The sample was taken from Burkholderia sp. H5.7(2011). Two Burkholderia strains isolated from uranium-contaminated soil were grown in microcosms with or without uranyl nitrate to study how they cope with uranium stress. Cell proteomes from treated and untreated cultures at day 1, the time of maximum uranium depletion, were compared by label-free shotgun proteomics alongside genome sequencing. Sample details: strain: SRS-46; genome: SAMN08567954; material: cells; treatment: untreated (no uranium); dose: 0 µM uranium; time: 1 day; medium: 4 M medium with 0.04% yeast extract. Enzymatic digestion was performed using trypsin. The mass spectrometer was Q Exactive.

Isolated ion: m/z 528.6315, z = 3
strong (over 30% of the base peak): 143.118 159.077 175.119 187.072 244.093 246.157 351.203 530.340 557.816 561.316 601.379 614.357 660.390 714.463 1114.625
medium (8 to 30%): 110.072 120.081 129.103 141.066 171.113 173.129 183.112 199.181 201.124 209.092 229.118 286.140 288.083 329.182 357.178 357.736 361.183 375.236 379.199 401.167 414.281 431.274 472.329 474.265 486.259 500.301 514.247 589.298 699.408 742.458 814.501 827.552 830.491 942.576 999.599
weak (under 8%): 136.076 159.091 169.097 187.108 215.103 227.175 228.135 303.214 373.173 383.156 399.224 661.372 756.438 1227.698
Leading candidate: DAGILDGDLLAVQKR
Assignment confidence: 99%
Lower-ranked matches: none close
Mods: none | Calculated monoisotopic mass: 1582.8679 Da | Mass error: +3.0 ppm | Explained intensity: 69% | Order not shown by the fragments: D1-A2
Marked peaks: 159.077 -> a2; 601.379 -> y5; 244.093 -> b3; 143.118 -> internal GI-CO; 187.072 -> b2; 714.463 -> y6; 614.357 -> y11^2; 175.119 -> y1; 530.340 -> y4; 1114.625 -> y10; 557.816 -> y10^2; 401.167 -> internal LDGD; 999.599 -> y9; 827.552 -> y7; 500.301 -> y9^2; 288.083 -> internal DGD; 431.274 -> y3; 201.124 -> internal LD-CO; 229.118 -> internal LD; 171.113 -> internal GI; 329.182 -> a4; 357.178 -> b4; 199.181 -> internal IL-CO; 286.140 -> internal LDG; 699.408 -> y13^2; 414.281 -> y7^2; 942.576 -> y8; 357.736 -> y6^2; 1227.698 -> y11; 399.224 -> internal GILD; 303.214 -> y2; 227.175 -> internal IL; 228.135 -> internal VQ